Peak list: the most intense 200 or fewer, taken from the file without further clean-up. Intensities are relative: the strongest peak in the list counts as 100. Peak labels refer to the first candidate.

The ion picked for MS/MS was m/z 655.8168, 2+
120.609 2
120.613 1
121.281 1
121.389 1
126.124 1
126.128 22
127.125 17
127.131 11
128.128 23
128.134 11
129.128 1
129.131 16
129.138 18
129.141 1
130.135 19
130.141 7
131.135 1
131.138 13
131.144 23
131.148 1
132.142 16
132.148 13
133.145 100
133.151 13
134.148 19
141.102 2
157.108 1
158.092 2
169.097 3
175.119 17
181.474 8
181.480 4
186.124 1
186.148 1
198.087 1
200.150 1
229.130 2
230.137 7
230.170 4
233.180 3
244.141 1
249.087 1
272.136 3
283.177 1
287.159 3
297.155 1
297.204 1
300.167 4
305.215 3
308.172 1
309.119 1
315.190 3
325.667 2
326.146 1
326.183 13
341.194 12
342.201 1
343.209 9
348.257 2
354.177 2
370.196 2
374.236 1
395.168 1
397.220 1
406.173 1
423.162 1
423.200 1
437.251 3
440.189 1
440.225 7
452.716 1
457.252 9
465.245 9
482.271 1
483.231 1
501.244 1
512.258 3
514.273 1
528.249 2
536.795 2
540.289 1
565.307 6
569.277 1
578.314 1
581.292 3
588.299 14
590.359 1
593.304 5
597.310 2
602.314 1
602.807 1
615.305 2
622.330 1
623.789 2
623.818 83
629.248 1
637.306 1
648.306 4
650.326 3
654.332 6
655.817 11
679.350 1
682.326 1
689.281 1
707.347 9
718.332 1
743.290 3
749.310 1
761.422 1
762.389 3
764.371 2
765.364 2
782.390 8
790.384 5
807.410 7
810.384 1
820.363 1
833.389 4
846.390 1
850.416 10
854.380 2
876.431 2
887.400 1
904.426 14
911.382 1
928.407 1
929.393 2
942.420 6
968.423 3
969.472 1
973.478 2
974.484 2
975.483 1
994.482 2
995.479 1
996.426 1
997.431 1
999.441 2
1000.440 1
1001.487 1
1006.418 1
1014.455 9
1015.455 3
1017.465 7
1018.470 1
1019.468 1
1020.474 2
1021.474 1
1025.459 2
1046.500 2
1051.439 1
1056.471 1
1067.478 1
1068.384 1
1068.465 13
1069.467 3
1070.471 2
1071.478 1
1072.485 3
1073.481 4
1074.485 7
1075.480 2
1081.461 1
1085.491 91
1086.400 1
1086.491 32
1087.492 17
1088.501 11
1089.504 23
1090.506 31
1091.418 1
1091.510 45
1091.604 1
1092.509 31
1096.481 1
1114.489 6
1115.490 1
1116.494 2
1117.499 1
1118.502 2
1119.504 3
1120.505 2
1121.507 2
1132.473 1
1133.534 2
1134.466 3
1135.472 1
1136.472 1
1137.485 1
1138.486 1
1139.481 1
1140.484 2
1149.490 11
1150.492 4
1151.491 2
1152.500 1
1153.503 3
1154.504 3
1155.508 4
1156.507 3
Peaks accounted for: 175.119 y1+, 343.209 y3+, 457.252 y4+, 229.130 y4++, 718.332 y7+, 846.390 y8+, 465.245 b1+, 593.304 b2+, 650.326 b3+, 707.347 b4+, 854.380 b5+, 968.423 b6+, 157.108 y1-H2O+, 158.092 y1-NH3+, 326.183 y3-NH3+, 440.225 y4-NH3+, 540.289 y5-CH4SO+, 597.310 y6-CH4SO+, 654.332 y7-CH4SO+, 782.390 y8-CH4SO+, 790.384 b5-CH4SO+, 904.426 b6-CH4SO+, 1001.487 b7-CH4SO+, 1118.502 b8-H2O+, 437.251 a1+, 565.307 a2+, 622.330 a3+, 679.350 a4+, 623.818 parent-CH4SO++, 655.817 parent++, 305.215 intact tag, 126.124 reporter ion, 126.128 reporter ion, 127.125 reporter ion, 127.131 reporter ion, 128.128 reporter ion, 128.134 reporter ion, 129.128 reporter ion, 129.131 reporter ion, 129.138 reporter ion, 129.141 reporter ion, 130.135 reporter ion, 130.141 reporter ion, 131.135 reporter ion, 131.138 reporter ion, 131.144 reporter ion, 131.148 reporter ion, 132.142 reporter ion, 132.148 reporter ion, 133.145 reporter ion, 133.151 reporter ion, 134.148 reporter ion, 1119.504 b8-H2O+ isotope, 1120.505 b8-H2O+ 2nd isotope, 1121.507 b8-H2O+ 3rd isotope
Candidate peptides:
1) [TMTpro]-C[Carbamidomethyl]QGGM[Oxidation]NPAR (confidence 99%)
Modified residues: a TMTpro tag on the N-terminus, carbamidomethylation on C1 and oxidation on M5
Calculated monoisotopic mass: 1309.6192 Da
Error: -0.1 ppm
Cleavages seen: 7 of 8
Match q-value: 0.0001
Source protein: Sortilin (Sort1, Q6PHU5)
Location: 721-729
Taxon: Mus musculus
Measured neutral mass: 1309.619 Da

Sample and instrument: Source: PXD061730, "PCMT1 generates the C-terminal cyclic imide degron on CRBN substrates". Species listed for the study: Homo sapiens and Mus musculus. Experimental condition: run type: fraction series; material: hippocampus; tmt channels: wild type and Crbn knockout mice (4 each); fraction: 14. Proteins were digested with trypsin. MS/MS on Orbitrap Eclipse, fragmentation by HCD.